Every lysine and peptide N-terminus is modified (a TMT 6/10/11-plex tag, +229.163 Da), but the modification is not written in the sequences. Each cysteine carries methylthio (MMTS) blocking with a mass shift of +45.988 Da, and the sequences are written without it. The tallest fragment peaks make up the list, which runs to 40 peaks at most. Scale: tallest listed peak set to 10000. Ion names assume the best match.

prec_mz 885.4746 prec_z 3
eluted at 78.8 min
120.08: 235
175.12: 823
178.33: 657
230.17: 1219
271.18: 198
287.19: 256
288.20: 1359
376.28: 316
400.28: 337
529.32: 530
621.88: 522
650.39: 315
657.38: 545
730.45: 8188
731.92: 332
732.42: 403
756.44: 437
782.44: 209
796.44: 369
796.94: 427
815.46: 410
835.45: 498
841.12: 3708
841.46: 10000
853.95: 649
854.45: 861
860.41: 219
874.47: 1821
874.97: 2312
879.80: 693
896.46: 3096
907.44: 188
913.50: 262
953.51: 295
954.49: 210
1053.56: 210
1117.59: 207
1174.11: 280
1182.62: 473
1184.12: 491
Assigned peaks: y1 (175.12); y2 (288.20); y6 (730.45); b1 (287.19); b2 (400.28); b3 (529.32); b4 (657.38); b5 (756.44); b7 2+ (621.88); b8 2+ (650.39); b9 2+ (731.92); b10 2+ (796.44); b11 2+ (853.95); y2-NH3 (271.18); p-NH3 3+ (879.80); intact tag (230.17); b9 2+ M+1 (732.42); b10 2+ M+1 (796.94); b11 2+ M+1 (854.45)
Ranking:
  GLEQVEKGYEDW[+31.9898]LLSEIR	probable
PTMs: dioxidation on W12
Molecular formula: C113[13C]8H190N26[15N]2O38
Monoisotopic mass: 2653.4005 Da
Share of listed intensity explained: 41%
Bond coverage: 13 of 17
Protein: Alpha-actinin-3 (Actn3, O88990)
Protein positions: 383-400
Taxon: Mus musculus
Neutral mass: 2653.402 Da
Order not fixed by the main ion series: E6-K7, L13-E16

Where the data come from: Sampled organism(s): Mus musculus. Sample conditions: strain: C57BL/6J; material: quadriceps muscle; extract: TiO2 phosphopeptide enrichment (acetyl-lysine flow-through); sex: male; mixed groups: young, aged, aged + Corylin, pooled reference. Proteolytic enzyme: trypsin. Instrument for these spectra: Orbitrap Fusion Lumos.